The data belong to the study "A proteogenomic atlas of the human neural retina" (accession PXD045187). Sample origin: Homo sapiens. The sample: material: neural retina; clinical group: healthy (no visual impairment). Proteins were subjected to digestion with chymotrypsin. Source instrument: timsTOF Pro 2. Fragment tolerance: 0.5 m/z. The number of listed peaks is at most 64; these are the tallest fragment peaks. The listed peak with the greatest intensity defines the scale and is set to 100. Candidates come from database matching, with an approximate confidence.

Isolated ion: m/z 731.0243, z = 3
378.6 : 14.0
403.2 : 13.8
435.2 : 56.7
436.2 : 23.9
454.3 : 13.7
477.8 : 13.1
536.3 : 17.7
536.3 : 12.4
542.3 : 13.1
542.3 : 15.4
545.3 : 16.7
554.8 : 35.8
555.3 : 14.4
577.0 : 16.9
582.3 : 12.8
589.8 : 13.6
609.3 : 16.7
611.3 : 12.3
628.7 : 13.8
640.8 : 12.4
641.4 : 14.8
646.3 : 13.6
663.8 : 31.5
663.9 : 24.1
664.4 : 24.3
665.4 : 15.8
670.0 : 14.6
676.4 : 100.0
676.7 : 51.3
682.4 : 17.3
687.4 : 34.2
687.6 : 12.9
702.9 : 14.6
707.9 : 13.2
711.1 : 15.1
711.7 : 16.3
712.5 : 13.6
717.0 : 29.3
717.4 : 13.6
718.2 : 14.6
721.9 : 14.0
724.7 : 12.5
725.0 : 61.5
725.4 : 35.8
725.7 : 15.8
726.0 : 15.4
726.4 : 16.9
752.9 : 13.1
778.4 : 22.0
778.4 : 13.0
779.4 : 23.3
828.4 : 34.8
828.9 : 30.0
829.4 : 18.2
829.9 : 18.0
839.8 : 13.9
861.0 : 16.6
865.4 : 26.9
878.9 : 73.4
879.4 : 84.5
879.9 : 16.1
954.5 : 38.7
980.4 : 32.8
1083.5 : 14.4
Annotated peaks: 435.2 [y4]; 477.8 [b9++]; 536.3 [y5]; 542.3 [b10++]; 554.8 [y11++]; 646.3 [y6-H2O]; 663.8 [b12++]; 664.4 [y6]; 687.4 [b6]; 725.0 [p-H2O+++]; 752.9 [y15++]; 778.4 [y8]; 828.4 [b16++]; 865.4 [y9]; 878.9 [b17++]; 954.5 [b9]; 980.4 [y10]; 1083.5 [b10]
Putative peptide: NRDLSTPGLEKDSGGKTPGDF (90%)
Modified residues: none
Calculated monoisotopic mass: 2190.0553 Da
Share of listed intensity explained: 37%
Bond coverage: 9 of 20
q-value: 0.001
Protein match: Microtubule-associated protein 1B (MAP1B, P46821)
Protein positions: 1848-1868
Organism: Homo sapiens
Precursor neutral mass: 2190.051 Da
Residues the ladder does not order: N1-T6, P7-L9, P18-F21